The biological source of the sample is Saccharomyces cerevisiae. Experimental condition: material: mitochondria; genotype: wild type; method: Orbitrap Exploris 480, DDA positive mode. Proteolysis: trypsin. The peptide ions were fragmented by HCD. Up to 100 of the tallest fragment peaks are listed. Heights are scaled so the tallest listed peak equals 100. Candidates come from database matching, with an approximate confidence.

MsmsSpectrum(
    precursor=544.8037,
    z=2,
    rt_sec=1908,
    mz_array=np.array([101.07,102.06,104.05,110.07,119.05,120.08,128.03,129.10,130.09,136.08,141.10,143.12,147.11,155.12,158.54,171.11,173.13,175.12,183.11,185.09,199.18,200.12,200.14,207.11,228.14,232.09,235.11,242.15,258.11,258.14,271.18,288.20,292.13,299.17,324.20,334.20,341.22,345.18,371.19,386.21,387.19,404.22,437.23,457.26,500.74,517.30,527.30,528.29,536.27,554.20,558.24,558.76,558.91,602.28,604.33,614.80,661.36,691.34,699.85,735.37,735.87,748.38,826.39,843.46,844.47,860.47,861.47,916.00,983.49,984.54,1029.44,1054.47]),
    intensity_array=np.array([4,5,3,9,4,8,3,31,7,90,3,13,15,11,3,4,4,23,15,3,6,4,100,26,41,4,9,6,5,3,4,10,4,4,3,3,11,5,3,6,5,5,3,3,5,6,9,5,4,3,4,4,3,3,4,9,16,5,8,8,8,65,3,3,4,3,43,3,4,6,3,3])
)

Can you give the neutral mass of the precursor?
Neutral mass: 1087.593 Da; formula: (m/z − 1.00728) × 2.

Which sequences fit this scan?
1) NLISGSLQEK (99%)

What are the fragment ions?
147.11 [y1 +K] | 404.22 [y3 +QE] | 517.30 [y4 +L] | 604.33 [y5 +S] | 661.36 [y6 +G] | 748.38 [y7 +S] | 861.47 [y8 +I] | 228.14 [b2 +NL] | 341.22 [b3 +I] | 129.10 [y1-H2O] | 130.09 [y1-NH3] | 258.14 [y2-H2O] | 386.21 [y3-H2O] | 387.19 [y3-NH3] | 843.46 [y8-H2O] | 200.14 [a2] | 232.09 [internal-SGS] | 242.15 [internal-LQ] | 345.18 [internal-ISGS] | 101.07 [Imm-Q] | 102.06 [Imm-E]

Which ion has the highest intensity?
m/z 200.14, ion a2, the first 2 residues (NL), charge 1+, minus CO.

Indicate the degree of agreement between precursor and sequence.
m/z calculated: 544.8009. Resulting error: +5.1 ppm.